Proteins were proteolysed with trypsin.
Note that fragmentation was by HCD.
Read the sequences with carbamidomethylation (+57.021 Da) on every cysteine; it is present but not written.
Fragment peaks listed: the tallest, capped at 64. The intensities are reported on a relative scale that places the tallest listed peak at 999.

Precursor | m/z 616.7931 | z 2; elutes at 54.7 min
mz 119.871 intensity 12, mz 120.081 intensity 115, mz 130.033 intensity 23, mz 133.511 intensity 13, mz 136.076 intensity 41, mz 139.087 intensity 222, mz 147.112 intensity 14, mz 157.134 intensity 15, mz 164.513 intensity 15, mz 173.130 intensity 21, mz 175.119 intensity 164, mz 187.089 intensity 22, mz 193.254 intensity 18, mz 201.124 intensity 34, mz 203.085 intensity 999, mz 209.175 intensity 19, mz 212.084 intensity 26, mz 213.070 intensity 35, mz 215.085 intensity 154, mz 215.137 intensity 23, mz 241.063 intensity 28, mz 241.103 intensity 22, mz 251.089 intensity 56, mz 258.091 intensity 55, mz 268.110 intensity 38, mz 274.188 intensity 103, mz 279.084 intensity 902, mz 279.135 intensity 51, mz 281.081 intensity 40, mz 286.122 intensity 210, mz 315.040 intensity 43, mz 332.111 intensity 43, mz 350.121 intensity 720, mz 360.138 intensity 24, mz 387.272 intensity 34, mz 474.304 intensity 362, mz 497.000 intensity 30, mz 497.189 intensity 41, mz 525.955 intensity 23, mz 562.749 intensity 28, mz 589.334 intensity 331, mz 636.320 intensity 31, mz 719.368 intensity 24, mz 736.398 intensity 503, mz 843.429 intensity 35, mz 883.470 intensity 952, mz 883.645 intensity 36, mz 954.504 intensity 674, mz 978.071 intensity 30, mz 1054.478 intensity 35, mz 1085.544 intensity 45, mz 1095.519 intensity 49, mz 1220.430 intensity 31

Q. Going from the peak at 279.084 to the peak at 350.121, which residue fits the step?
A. A residue mass of 71.037, that of alanine (A), matches the observed gap of 71.037.

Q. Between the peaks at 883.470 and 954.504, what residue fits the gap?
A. The distance between the peaks is 71.034, which fits the residue mass of alanine (A), 71.037.

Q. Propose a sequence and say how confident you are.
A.
#1 M[Oxidation]MAFFDSLVR: 98%

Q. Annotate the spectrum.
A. {"Imm-F": 120.08, "int. SL-CO": 173.13, "y1": 175.12, "int. SL": 201.12, "int. MA": 203.09, "b2-CH4SO": 215.09, "a2": 251.09, "y2": 274.19, "b2": 279.08, "b3-CH4SO": 286.12, "b3-H2O": 332.11, "b3": 350.12, "y3": 387.27, "y4": 474.30, "b4": 497.19, "y5": 589.33, "y6-NH3": 719.37, "y6": 736.40, "y7": 883.47, "y8": 954.50, "y9": 1085.54}